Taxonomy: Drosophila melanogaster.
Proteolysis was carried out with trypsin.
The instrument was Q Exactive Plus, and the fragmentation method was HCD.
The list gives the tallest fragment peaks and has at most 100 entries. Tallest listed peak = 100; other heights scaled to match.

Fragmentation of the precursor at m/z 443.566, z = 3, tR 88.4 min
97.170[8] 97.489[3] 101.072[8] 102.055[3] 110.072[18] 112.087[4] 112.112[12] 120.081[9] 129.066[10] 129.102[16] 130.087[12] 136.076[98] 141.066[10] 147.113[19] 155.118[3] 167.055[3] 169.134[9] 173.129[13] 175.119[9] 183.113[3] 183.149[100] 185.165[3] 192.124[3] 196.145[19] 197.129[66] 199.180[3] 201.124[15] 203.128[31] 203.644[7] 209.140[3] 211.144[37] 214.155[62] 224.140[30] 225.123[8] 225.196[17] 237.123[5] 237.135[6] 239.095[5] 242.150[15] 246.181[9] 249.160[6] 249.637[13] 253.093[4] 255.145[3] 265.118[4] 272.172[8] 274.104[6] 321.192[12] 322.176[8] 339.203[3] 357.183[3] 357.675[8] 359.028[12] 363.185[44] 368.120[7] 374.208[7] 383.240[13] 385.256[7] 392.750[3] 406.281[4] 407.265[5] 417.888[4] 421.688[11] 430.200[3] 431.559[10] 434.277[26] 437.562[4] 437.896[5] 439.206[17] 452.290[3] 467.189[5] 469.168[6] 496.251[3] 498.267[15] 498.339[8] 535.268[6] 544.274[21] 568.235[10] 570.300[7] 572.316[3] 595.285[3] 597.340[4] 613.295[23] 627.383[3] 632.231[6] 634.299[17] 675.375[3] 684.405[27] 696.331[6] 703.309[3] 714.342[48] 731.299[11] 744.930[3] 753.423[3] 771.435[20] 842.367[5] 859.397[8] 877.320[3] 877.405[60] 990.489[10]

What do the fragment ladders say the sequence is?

From precursor m/z 443.566 and charge 3+, the neutral mass comes to 1327.676 Da.

Stepping through the y ions from the C-terminus, beginning from water plus a proton (19.018):
y1 147.113: +128.095 = K
y2 246.181: +99.068 = V
y3 383.240: +137.059 = H
y4 498.267: +115.027 = D
y5 613.295: +115.028 = D
y6 714.342: +101.047 = T
y7 877.405: +163.063 = Y
y8 990.489: +113.084 = L/I
End of the y ladder to MH+: 338.19 = a stretch that the mass alone does not identify

b series from the N-terminal end, starting value H+ (1.007):
b2 242.150: +241.143 = perhaps L/I + Q (order unknown)
b3 339.203: +97.053 = P
b4 452.290: +113.087 = L/I

Reading, N- to C-terminus: [gap 241.143]PLYTDDHVK (unresolved stretches are given as masses). L is written for L/I.

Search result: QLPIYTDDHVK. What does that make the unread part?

The gap of 241.143 is QL, calculated 241.143.
The whole peptide comes to 1327.677 Da, against 1327.676 measured.

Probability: 99%
Assignments: 183.149 is internal-LP-CO; 136.076 is imm Y; 214.155 is a_2; 877.405 is y_7; 714.342 is y_6; 363.185 is y_9+++; 211.144 is internal-LP; 224.140 is b_2-H2O; 434.277 is b_4-H2O; 613.295 is y_5; 544.274 is y_9++; 147.113 is y_1; 110.072 is imm H; 439.206 is y_7++; 129.102 is y_1-H2O; 242.150 is b_2; 498.267 is y_4; 383.240 is y_3; 249.637 is y_4++; 130.087 is y_1-NH3; 321.192 is b_3-H2O; 990.489 is y_8; 246.181 is y_2; 859.397 is y_7-H2O; 225.123 is b_2-NH3; 101.072 is a_1; 322.176 is b_3-NH3; 357.675 is y_6++; 374.208 is internal-PIY; 368.120 is internal-DDH; 535.268 is y_9-H2O++; 469.168 is internal-TDDH; 696.331 is y_6-H2O; 237.135 is internal-HV; 437.896 is prec-H2O+++ isotope; 237.123 is internal-YT-CO; 467.189 is internal-DDHV; 597.340 is b_5-H2O; 253.093 is internal-DH; 437.562 is prec-H2O+++; 265.118 is internal-YT; 595.285 is y_5-H2O; 209.140 is internal-HV-CO; 192.124 is y_3++; 339.203 is b_3; 452.290 is b_4; 430.200 is y_7-H2O++
Looks chimeric with: LSGEIIPR/2 at m/z 442.76, with 175.119 is y_1; 201.124 is b_2; 272.172 is y_2; 385.256 is y_3; 498.339 is y_4; 627.383 is y_5; 684.405 is y_6; 771.435 is y_7